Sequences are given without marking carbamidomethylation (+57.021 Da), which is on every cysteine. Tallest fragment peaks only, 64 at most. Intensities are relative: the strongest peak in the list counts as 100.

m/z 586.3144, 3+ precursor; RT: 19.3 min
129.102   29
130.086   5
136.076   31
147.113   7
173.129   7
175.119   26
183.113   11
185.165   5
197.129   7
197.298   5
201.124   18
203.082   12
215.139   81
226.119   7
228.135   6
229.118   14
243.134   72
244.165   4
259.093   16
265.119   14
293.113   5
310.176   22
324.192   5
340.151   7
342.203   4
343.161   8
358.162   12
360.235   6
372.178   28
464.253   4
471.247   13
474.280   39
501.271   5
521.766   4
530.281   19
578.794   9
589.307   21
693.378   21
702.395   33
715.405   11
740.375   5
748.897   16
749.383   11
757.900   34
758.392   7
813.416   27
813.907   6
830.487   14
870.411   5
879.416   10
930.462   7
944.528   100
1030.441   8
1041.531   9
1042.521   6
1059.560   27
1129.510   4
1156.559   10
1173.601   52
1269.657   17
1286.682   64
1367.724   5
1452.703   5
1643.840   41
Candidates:
1) IEEVLNN(+0.98)NKLDNGKR (0.90)
2) IEEVLNNN(+0.98)KLDNGKR (0.10)
Molecular formula: C73H125N23O27; Precursor mass error: +5.6 ppm; Matched intensity: 77%; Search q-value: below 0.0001; Protein: HPt domain-containing protein (SMACR_06235, A0A8S8ZMH7); Taxon: Sordaria macrospora; Order not fixed by the main ion series: G13-K14
Ions assigned, taking the likeliest candidate:
y1: 175.119
y3: 360.235
y4: 474.280
y5: 589.307
y6: 702.395
y7: 830.487
y8: 944.528
y9: 1059.560
y9^2: 530.281
y10: 1173.601
y11: 1286.682
y12^2: 693.378
y13^2: 757.900
y14: 1643.840
b2: 243.134
b3: 372.178
b4: 471.247
y8-NH3^2: 464.253
y9-NH3: 1042.521
y9-NH3^2: 521.766
y10-NH3^2: 578.794
y11-NH3: 1269.657
y13-H2O^2: 748.897
y13-NH3^2: 749.383
y14-H2O^2: 813.416
y14-NH3^2: 813.907
a2: 215.139
EV-CO internal: 201.124
LN internal: 228.135
EV internal: 229.118
EE internal: 259.093
EVL-H2O internal: 324.192
EEV-H2O internal: 340.151
EVL internal: 342.203
LNN(+0.98) internal: 343.161
EEV internal: 358.162

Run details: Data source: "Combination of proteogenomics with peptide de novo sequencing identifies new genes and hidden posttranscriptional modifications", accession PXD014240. This sample is of Sordaria macrospora origin. Recorded for this sample: strain: R19027 (wild type); genotype: wild type; genome: PRJNA391581; material: mycelium; time: 7 days; medium: BMM liquid medium; method: trypsin digestion, pH 8. Digest: trypsin.